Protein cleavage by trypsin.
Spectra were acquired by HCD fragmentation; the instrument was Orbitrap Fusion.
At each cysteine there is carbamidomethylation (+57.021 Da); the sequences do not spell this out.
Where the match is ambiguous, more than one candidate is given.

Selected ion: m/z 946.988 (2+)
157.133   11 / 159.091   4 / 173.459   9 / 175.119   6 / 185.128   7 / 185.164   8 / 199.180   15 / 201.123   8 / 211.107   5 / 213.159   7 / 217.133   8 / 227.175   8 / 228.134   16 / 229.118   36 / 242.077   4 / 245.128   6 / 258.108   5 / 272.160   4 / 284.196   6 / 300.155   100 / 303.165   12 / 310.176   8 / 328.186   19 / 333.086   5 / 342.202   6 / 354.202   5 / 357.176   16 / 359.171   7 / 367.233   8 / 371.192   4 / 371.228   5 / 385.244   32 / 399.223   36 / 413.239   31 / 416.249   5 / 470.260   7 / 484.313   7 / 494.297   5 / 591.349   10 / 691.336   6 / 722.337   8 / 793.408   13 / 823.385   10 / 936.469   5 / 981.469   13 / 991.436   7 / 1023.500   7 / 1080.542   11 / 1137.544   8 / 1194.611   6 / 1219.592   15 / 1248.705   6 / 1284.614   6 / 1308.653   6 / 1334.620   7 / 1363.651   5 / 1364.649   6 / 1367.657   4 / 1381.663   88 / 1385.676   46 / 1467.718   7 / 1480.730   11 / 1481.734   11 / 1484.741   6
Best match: LDAIVPFNSLTSEDMLK, 99%
Modifications: none
Elemental formula: C84H137N19O28S
Calculated mass: 1891.9601 Da
Intensity explained: 61%
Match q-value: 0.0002
Assignments:
y6: 722.337
y7 +T: 823.385
y8 +L: 936.469
y9 +S: 1023.500
y10 +N: 1137.544
y11 +F: 1284.614
y12 +P: 1381.663
y12(2+): 691.336
y13 +V: 1480.730
b2 +LD: 229.118
b3 +A: 300.155
b4 +I: 413.239
y12-H2O: 1363.651
y12-NH3: 1364.649
b2-H2O: 211.107
b5-H2O: 494.297
b6-H2O: 591.349
a2: 201.123
a3: 272.160
a4: 385.244
internal-AI-CO: 157.133
internal-AI: 185.128
internal-IV-CO: 185.164
internal-IV: 213.159
internal-PF-CO: 217.133
internal-PF: 245.128
internal-AIV: 284.196
internal-PFN: 359.171
internal-DAIV: 399.223
y13 M+1: 1481.734